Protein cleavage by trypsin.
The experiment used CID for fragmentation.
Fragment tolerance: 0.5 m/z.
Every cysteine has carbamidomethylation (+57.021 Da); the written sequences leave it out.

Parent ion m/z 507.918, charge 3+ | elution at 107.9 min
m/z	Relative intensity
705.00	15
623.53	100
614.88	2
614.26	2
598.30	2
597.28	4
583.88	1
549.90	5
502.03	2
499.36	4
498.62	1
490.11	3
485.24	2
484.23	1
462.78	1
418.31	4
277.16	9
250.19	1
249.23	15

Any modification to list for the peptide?
No, nothing to report.

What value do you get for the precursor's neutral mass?
Using (m/z − 1.00728) × 3, the mass is 1520.732 Da.

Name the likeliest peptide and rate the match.
LYFTHFDLELSH, probability 0.99

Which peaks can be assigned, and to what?
a2 at 249.23; b2 at 277.16; y8 2+ at 499.36; y9 2+ at 549.90; y10-H2O 2+ at 614.26; y10 2+ at 623.53; y11 2+ at 705.00

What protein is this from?
Mannan-binding lectin serine protease 2 (MASP2, O00187), residues 59 to 70.

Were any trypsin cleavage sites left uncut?
None present.

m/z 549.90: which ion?
m/z 549.90 is due to y9 2+, that is, the last 9 residues (THFDLELSH), charge 2+.